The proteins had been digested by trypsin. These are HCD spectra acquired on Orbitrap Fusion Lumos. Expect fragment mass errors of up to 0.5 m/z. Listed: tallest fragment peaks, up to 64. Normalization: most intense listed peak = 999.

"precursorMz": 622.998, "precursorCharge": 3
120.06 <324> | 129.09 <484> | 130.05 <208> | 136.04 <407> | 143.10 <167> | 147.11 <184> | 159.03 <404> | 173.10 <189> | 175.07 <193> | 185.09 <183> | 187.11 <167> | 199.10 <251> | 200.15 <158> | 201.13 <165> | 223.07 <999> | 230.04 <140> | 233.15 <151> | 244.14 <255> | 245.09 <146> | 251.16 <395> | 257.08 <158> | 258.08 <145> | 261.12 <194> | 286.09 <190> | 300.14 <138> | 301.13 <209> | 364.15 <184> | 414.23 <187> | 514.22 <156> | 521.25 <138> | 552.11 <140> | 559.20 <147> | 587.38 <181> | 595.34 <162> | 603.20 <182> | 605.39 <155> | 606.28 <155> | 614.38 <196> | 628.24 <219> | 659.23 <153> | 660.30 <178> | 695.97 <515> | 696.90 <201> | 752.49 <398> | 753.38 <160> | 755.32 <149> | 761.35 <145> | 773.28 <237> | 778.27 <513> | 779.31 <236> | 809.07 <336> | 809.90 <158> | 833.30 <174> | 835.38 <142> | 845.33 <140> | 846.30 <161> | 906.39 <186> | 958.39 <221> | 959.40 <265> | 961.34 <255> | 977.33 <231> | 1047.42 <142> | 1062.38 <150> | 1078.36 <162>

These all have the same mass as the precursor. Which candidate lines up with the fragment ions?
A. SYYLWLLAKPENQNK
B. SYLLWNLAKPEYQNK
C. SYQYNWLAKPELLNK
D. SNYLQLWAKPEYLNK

Select B (SYLLWNLAKPEYQNK). The b and y ions that match come to 6 for A, 13 for B, 6 for C and 4 for D.

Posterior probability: 99%
Matched peaks: 223.07 = a2; 695.97 = y11^2+; 778.27 = y6; 129.09 = y1-H2O; 136.04 = imm Y; 159.03 = imm W; 752.49 = y12^2+; 251.16 = b2; 809.07 = y13^2+; 961.34 = b8; 244.14 = y2-NH3; 779.31 = y6 isotope; 977.33 = y8; 261.12 = y2; 906.39 = y7; 364.15 = b3; 147.11 = y1; 603.20 = y10^2+; 761.35 = y6-NH3; 552.11 = y4